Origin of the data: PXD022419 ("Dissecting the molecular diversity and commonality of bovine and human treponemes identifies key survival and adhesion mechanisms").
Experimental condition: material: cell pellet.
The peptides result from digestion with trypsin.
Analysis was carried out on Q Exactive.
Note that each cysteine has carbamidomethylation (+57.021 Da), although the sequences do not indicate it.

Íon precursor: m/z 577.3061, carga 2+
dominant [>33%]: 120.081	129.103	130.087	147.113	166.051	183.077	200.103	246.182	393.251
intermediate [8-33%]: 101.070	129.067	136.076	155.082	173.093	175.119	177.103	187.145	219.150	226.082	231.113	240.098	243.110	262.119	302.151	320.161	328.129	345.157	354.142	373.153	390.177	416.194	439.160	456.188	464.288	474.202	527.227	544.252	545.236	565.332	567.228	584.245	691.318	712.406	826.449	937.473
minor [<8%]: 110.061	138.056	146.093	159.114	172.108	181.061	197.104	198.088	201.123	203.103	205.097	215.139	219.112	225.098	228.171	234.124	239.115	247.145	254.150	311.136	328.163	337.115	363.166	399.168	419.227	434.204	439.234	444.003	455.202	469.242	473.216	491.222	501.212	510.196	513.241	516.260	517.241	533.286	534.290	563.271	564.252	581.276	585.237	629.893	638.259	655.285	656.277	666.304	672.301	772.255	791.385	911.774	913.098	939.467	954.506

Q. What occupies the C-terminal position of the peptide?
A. Lysine [K].

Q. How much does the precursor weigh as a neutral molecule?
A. Take the m/z, subtract 1.00728, multiply what remains by 2, and you get 1152.598 Da.

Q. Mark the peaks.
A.
147.113,y1
246.182,y2
393.251,y3
464.288,y4
565.332,y5
712.406,y6
826.449,y7
954.506,y8
200.103,b2
328.163,b3
129.103,y1-H2O
130.087,y1-NH3
228.171,y2-H2O
937.473,y8-NH3
469.242,y8-NH3++
183.077,b2-NH3
311.136,b3-NH3
172.108,a2
155.082,internal TA-H2O
173.093,internal TA
219.112,internal AF
219.150,internal FV-CO
234.124,internal NF-CO
243.110,internal QN
247.145,internal FV
262.119,internal NF
302.151,internal FTA-H2O
320.161,internal FTA
345.157,internal NFT-H2O
363.166,internal NFT
390.177,internal QNF
419.227,internal TAFV
434.204,internal NFTA
101.070,immonium Q
120.081,immonium F

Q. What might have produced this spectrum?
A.
#1 AQQNFTAFVK | 99%

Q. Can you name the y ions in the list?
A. y1, y2, y3, y4, y5, y6, y7 and y8.

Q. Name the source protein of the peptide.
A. DUF4139 domain-containing protein (HMPREF9195_00629, A0AA87TFT8, Treponema medium), residues 658 to 667.

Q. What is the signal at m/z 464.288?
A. The peak at m/z 464.288 belongs to y4, i.e. the last 4 residues (AFVK), charge 1+.